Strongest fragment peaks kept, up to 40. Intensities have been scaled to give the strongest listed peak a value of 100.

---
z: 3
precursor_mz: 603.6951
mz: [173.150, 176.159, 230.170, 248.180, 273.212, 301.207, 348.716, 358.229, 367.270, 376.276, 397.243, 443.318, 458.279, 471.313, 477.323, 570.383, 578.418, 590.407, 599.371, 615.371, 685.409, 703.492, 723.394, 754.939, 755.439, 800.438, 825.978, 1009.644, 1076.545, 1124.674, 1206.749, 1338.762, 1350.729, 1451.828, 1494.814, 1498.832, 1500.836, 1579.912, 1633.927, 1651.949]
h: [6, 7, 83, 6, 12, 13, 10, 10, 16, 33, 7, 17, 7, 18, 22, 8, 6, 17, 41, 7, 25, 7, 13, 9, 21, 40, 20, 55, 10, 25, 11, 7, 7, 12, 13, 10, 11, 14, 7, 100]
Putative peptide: [+229.1629]-AGLVDDFEK[+229.1629]K[+229.1629], almost certain, 99%
Precursor mass error: -1.0 ppm
Share of listed intensity explained: 50%
Bond coverage: 8 of 9
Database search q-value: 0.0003
Measured neutral mass: 1808.063 Da
Fragment annotation: y1 at 376.276, y2^2+ at 367.270, y4 at 1009.644, y5 at 1124.674, y7 at 1338.762, y9^2+ at 754.939, b1 at 301.207, b2 at 358.229, b3 at 471.313, b4 at 570.383, b5 at 685.409, b6 at 800.438, b8 at 1076.545, a1 at 273.212, a3 at 443.318, cleaved tag at 230.170

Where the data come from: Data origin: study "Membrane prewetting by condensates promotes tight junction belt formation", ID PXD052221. The sample originates from Canis lupus familiaris. Time-resolved APEX2 proximity proteomics of ZO-1 in MDCK-II cells after a calcium switch, to follow how tight junction composition changes during belt assembly. Samples are compared with the calcium-depleted state (time zero) using TMT10plex labelling. The sample: strain: MDCK-II. Proteolysis was carried out with trypsin. These spectra were measured on Orbitrap Fusion Lumos.